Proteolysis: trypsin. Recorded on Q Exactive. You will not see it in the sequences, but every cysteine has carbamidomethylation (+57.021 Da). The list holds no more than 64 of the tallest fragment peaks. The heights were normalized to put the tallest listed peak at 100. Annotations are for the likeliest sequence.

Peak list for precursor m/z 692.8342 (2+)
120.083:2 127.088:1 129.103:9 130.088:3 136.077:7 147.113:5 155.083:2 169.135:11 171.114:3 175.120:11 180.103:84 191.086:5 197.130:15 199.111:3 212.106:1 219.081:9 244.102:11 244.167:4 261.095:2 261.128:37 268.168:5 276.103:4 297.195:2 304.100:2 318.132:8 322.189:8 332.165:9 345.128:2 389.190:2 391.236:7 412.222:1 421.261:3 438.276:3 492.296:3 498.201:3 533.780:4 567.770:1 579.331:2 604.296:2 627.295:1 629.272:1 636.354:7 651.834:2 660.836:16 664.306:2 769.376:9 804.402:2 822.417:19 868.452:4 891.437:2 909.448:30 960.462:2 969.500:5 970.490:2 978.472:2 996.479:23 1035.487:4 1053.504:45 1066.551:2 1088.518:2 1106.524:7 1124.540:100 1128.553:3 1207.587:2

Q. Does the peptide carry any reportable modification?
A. Yes, it is modified: oxidation on M2.

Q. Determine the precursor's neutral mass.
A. Mass (neutral) 1383.654 Da, computed as (m/z − 1.00728) × 2.

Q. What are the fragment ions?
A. 175.12: y1; 322.19: y2; 421.26: y3; 492.30: y4; 579.33: y5; 636.35: y6; 822.42: y8; 909.45: y9; 996.48: y10; 1053.50: y11; 1124.54: y12; 261.13: b2; 332.17: b3; 389.19: b4; 804.40: y8-H2O; 891.44: y9-H2O; 978.47: y10-H2O; 1035.49: y11-H2O; 1106.52: y12-H2O; 197.13: b2-CH4SO; 268.17: b3-CH4SO; 412.22: b5-CH4SO; 660.84: parent-CH4SO++; 171.11: internal AV; 191.09: internal M(ox)A-CO; 219.08: internal M(ox)A; 276.10: internal M(ox)AG; 120.08: imm F

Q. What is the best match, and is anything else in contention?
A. LM(ox)AGSSEGGSAVFR
Posterior probability: 0.99

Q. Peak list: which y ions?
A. y1, y2, y3, y4, y5, y6, y8, y9, y10, y11 and y12.

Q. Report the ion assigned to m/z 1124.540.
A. Ion: y12. m/z: 1124.540. Corresponds to the last 12 residues (AGSSEGGSAVFR), charge 1+.